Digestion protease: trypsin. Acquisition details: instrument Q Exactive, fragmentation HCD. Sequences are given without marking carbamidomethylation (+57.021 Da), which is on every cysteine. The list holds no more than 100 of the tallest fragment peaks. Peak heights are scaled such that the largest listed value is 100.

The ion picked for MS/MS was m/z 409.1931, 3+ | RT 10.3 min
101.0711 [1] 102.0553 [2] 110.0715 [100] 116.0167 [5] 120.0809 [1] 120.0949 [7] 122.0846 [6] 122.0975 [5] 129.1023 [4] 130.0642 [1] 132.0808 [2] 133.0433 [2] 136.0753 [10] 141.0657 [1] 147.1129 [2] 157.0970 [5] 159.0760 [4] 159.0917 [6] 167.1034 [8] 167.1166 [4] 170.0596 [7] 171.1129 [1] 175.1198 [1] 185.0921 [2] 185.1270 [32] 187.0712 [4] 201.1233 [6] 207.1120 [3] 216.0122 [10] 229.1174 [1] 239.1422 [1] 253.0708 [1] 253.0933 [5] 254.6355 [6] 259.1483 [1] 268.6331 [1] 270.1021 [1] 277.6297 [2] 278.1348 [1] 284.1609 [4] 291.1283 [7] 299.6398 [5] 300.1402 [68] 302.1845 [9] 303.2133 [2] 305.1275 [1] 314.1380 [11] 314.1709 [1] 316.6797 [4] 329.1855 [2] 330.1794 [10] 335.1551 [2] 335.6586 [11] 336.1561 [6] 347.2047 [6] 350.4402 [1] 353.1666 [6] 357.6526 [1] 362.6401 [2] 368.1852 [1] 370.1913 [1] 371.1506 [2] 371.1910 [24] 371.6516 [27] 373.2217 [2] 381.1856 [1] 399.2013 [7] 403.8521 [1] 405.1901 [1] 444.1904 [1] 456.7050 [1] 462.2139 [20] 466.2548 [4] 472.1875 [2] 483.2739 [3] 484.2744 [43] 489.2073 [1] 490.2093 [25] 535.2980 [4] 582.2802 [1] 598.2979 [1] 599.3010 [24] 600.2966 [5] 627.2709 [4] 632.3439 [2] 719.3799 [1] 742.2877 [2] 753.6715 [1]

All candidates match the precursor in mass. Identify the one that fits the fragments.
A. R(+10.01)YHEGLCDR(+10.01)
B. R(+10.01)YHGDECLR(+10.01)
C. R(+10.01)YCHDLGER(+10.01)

C: R(+10.01)YCHDLGER(+10.01).

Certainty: almost certain
Annotation: 110.0715 = imm H, 484.2744 = y4, 185.1270 = y1, 371.6516 = b5 2+, 490.2093 = b3, 371.1910 = y3, 599.3010 = y5, 462.2139 = a3, 314.1380 = b4 2+, 330.1794 = b2, 136.0753 = imm Y, 302.1845 = a2, 201.1233 = int DL-CO, 253.0933 = int HD, 187.0712 = int GE, 167.1166 = y1-H2O, 159.0760 = int GE-CO, 627.2709 = b4, 102.0553 = imm E, 133.0433 = imm C(cam), 582.2802 = y5-NH3, 229.1174 = int DL, 314.1709 = y2, 171.1129 = int LG, 456.7050 = b7 2+